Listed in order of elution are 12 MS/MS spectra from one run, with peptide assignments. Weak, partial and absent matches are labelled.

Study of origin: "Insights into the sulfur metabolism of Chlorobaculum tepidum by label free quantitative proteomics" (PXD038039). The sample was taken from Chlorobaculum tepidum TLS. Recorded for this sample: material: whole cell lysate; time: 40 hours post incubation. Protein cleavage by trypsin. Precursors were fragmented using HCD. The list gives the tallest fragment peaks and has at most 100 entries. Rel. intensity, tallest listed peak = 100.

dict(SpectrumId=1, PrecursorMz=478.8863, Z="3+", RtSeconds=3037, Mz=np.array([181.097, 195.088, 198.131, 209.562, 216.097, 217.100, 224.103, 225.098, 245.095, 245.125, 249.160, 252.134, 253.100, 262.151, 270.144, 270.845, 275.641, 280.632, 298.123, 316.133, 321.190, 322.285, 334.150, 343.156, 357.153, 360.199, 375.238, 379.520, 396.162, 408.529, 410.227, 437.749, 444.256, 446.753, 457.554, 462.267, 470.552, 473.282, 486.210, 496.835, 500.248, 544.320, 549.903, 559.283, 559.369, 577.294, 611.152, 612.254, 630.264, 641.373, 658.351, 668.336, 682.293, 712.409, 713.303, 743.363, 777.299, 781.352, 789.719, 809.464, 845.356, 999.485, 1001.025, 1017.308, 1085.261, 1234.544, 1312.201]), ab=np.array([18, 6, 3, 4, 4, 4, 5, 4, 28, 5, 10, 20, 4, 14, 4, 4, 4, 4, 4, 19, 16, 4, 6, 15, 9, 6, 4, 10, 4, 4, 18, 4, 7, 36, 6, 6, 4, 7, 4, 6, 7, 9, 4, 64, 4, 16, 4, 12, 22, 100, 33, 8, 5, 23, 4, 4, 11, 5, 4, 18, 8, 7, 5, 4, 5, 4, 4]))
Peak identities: none
Leading candidate: unidentified
Neutral mass: 1433.637 Da

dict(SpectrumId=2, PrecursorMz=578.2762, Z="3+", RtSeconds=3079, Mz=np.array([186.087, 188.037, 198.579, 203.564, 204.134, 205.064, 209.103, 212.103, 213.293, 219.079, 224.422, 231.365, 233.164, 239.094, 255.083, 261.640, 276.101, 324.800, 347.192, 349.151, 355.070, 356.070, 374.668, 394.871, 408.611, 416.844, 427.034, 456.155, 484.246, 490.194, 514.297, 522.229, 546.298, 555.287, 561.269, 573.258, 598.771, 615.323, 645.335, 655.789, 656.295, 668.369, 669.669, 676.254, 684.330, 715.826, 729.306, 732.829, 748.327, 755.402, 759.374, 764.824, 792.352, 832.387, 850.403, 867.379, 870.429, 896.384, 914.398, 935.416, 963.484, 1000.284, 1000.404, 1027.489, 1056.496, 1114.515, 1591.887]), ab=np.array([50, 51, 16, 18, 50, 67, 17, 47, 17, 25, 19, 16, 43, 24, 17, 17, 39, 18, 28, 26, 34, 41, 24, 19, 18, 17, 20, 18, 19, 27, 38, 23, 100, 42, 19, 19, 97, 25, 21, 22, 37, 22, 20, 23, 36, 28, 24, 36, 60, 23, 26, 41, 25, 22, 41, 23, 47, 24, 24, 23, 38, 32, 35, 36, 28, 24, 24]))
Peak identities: 347.192 [y3] | 484.246 [y4] | 555.287 [y5] | 668.369 [y6] | 715.826 [y13^2] | 755.402 [y7] | 792.352 [b7] | 870.429 [y8] | 1056.496 [y10]
Leading candidate: SSKPNYDADSIAHAEK, probability 90%
Monoisotopic mass: 1731.8064 Da
Protein: Phospho-2-dehydro-3-deoxyheptonate aldolase (aroF, Q8KDR4)
Neutral mass: 1731.807 Da

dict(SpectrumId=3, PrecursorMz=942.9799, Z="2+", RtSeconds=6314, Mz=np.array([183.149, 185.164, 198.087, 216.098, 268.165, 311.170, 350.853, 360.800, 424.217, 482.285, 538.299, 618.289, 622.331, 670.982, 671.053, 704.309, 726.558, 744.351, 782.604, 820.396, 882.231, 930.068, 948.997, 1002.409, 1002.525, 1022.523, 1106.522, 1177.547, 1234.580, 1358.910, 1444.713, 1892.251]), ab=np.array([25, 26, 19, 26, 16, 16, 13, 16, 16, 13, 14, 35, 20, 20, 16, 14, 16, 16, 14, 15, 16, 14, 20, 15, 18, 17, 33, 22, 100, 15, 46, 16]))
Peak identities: 185.164 [a2] | 268.165 [int. PIG] | 424.217 [b5-NH3] | 538.299 [b6] | 618.289 [y4-NH3] | 820.396 [y6] | 1106.522 [y9] | 1177.547 [y10] | 1234.580 [y11] | 1444.713 [y13]
Leading candidate: IVGGNPIGANATGQW[Dioxidation]IER, probability 35%; alternatively anything else, probability 65%
Neutral mass: 1883.945 Da

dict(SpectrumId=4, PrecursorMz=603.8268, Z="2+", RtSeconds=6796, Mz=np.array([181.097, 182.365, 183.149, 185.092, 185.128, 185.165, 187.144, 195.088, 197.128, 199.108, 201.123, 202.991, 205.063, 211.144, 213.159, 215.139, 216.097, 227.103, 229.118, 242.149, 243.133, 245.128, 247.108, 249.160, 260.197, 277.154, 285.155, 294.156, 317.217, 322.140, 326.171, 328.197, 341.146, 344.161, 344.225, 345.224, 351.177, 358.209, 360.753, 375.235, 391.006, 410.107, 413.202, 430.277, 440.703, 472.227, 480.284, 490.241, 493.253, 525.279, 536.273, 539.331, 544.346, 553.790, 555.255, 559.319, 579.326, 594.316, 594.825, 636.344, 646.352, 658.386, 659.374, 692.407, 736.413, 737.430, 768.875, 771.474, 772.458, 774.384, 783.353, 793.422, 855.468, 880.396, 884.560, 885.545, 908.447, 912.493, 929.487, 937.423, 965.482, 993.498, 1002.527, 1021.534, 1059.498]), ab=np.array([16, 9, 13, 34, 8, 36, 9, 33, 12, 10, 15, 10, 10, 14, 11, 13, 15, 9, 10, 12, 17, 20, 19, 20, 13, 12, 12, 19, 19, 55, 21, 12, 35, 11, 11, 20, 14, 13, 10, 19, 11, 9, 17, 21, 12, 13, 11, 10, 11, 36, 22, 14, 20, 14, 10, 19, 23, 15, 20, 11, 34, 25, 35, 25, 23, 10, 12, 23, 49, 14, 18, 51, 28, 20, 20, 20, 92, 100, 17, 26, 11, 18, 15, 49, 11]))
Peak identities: 294.156 [b3] | 328.197 [y3-NH3] | 345.224 [y3] | 351.177 [b4] | 525.279 [y9^2] | 553.790 [y10^2] | 579.326 [y5] | 594.316 [precursor-H2O^2] | 692.407 [y6] | 855.468 [y7] | 912.493 [y8]
Leading candidate: VGHGYIFSGLR via the M+1 peak, probability 99%
Monoisotopic mass: 1204.6353 Da
Protein: DNA polymerase III subunit gamma/tau (dnaZX, Q8KCT6)
Neutral mass: 1205.639 Da (M+1 peak)

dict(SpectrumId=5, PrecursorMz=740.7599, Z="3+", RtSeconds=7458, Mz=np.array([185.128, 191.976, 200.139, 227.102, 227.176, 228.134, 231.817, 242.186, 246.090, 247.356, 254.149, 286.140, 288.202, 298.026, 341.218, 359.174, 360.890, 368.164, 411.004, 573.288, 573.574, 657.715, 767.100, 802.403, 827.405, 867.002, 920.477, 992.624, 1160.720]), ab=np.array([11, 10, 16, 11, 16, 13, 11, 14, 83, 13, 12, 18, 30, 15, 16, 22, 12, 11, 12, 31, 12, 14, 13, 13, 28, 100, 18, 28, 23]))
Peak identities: 246.090 [b2] | 359.174 [b3] | 573.288 [y5] | 867.002 [y16^2]
Leading candidate: MNLKPLADRVIVKPAPAEEK via the M+1 peak, probability 60%; alternatively anything else, probability 40%
Neutral mass: 2219.258 Da (M+1 peak)

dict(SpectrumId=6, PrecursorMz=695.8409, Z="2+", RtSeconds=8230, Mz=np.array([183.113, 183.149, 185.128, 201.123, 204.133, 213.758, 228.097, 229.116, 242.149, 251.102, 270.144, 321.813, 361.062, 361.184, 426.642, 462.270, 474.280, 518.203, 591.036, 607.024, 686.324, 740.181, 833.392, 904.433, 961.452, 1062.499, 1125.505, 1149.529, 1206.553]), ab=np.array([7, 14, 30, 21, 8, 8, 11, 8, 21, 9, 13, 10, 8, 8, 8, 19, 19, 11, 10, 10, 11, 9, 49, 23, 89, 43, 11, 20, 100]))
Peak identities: 185.128 [b2] | 242.149 [b3] | 474.280 [y3] | 686.324 [y5] | 833.392 [y6] | 904.433 [y7] | 961.452 [y8] | 1062.499 [y9] | 1149.529 [y10] | 1206.553 [y11]
Leading candidate: AIGSTGAFN[Ammonia-loss]DWIR, probability 75%; alternatively anything else, probability 25%
Neutral mass: 1389.667 Da

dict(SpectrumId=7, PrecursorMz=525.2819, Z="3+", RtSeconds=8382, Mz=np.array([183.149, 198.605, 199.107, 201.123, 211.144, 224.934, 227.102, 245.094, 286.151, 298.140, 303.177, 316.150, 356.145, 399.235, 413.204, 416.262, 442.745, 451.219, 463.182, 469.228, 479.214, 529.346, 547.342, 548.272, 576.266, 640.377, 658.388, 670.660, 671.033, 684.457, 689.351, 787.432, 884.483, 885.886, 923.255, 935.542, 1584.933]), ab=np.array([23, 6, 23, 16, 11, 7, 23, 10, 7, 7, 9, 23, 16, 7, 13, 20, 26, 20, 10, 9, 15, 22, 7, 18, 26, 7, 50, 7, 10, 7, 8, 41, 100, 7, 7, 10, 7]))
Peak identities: 183.149 [int. PL-CO] | 199.107 [int. PE-CO] | 201.123 [b2] | 211.144 [int. PL] | 227.102 [int. PE] | 286.151 [y2-NH3] | 298.140 [b3-H2O] | 303.177 [y2] | 316.150 [b3] | 356.145 [int. PEE] | 399.235 [y3-NH3] | 416.262 [y3] | 442.745 [y7^2] | 451.219 [a4] | 463.182 [int. SDYP] | 469.228 [int. LPEE] | 479.214 [b4] | 529.346 [y4] | 548.272 [a5] | 576.266 [b5] | 640.377 [y5-H2O] | 658.388 [y5] | 689.351 [b6] | 787.432 [y6] | 884.483 [y7]
Leading candidate: ISDYPLPEELLQR via the M+1 peak, probability 99%
Monoisotopic mass: 1571.8195 Da
Protein: Tryptophan synthase beta chain (trpB-2, Q8KFX8)
Neutral mass: 1572.824 Da (M+1 peak)

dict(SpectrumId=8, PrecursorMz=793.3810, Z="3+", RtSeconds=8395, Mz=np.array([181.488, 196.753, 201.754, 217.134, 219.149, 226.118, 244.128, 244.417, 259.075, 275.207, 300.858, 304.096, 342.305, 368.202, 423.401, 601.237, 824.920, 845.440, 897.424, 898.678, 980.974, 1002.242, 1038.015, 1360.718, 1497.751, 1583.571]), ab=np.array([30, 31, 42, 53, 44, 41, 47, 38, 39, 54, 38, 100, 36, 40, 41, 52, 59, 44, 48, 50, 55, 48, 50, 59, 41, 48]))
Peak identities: 275.207 [y2] | 304.096 [b3] | 980.974 [y16^2] | 1360.718 [y11] | 1497.751 [y12]
Leading candidate: DGMIDGQYHYLFYEAALDKK via the M+1 peak, probability 85%; alternatively anything else, probability 15%
Monoisotopic mass: 2376.1096 Da
Protein: Uncharacterized protein (CT1900, Q8KB89)
Neutral mass: 2377.121 Da (M+1 peak)

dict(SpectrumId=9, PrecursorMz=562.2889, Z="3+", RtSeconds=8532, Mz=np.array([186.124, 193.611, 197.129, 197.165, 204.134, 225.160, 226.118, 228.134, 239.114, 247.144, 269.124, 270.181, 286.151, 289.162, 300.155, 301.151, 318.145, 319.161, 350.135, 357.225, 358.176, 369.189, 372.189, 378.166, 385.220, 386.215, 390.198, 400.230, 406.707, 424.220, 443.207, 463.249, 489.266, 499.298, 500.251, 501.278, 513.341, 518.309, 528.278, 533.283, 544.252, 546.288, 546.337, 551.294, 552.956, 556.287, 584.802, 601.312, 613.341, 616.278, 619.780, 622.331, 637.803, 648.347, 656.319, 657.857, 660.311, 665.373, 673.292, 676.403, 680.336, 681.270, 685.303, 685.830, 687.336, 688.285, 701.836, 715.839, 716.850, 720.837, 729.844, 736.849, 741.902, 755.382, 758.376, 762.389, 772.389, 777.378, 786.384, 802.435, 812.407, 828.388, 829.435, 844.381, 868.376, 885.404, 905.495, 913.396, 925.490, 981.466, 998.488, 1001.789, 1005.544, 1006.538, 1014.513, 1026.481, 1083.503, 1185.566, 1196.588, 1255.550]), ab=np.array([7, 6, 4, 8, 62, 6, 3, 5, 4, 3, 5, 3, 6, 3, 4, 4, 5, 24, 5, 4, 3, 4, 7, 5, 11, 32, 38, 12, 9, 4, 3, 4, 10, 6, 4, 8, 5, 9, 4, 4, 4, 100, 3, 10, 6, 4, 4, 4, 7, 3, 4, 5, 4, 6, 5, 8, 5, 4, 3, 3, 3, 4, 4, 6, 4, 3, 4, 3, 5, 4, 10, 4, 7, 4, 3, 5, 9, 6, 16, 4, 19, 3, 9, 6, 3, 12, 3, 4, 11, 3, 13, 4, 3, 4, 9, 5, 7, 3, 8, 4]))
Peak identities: 193.611 [y4^2] | 289.162 [y3] | 369.189 [y4-NH3] | 386.215 [y4] | 424.220 [y8^2] | 499.298 [y5] | 613.341 [y6] | 829.435 [y8-H2O] | 1196.588 [y11-H2O]
Leading candidate: GWKPGYFSFNIPGGR via the M+2 peak, probability 75%; alternatively anything else, probability 25%
Neutral mass: 1683.845 Da (M+2 peak)

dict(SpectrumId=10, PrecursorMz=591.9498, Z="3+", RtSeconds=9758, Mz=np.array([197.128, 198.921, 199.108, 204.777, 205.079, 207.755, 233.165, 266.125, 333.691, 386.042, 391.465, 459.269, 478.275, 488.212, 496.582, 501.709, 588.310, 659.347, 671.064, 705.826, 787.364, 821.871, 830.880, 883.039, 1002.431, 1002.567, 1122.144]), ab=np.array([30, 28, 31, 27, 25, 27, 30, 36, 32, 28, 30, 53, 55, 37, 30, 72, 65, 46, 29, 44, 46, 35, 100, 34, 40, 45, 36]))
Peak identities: 459.269 [y4] | 588.310 [y5] | 659.347 [y6] | 705.826 [y13^2] | 787.364 [y14^2] | 821.871 [y15-H2O^2] | 830.880 [y15^2]
Leading candidate: LSYAASIEELAEAVNR + a calcium ion in place of two protons (+37.947 Da) (site open), probability 40%; alternatively anything else, probability 60%
Neutral mass: 1772.828 Da

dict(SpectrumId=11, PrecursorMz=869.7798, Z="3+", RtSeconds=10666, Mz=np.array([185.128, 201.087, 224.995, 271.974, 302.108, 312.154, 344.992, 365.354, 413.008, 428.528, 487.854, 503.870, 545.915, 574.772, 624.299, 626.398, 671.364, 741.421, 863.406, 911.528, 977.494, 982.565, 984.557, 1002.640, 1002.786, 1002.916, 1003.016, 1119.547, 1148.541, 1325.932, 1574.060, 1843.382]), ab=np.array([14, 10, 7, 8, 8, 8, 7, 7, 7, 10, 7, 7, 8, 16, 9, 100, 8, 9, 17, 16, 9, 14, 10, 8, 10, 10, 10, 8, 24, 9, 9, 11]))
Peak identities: 185.128 [int. IA] | 201.087 [int. AE] | 574.772 [b10^2] | 626.398 [y5] | 741.421 [y6] | 863.406 [b7] | 911.528 [y8] | 982.565 [y9] | 1148.541 [b10]
Leading candidate: M[Oxidation]GRLEPYLDGIAEYAGLDPQLLR via the M+1 peak, probability 90%
Monoisotopic mass: 2605.3210 Da
Protein: Polysulfide reductase, subunit A, putative (CT0496, Q8KF36)
Neutral mass: 2606.318 Da (M+1 peak)

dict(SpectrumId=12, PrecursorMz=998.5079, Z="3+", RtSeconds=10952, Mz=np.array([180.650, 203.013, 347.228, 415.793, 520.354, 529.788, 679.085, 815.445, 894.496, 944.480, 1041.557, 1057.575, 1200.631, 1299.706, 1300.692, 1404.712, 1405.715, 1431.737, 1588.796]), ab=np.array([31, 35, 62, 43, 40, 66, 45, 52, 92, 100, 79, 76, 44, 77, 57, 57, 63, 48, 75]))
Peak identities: 347.228 [y3] | 815.445 [b7] | 894.496 [y8] | 944.480 [b8] | 1041.557 [y9] | 1057.575 [b9] | 1299.706 [b11] | 1404.712 [y12] | 1405.715 [y12+i] | 1588.796 [b14]
Leading candidate: LLGRYPDELLEMASPEHFGTEFLSLK via the M+1 peak, probability 90%
Monoisotopic mass: 2991.5052 Da
Protein: Gamma-glutamyl phosphate reductase (proA, Q8KCE9)
Neutral mass: 2992.502 Da (M+1 peak)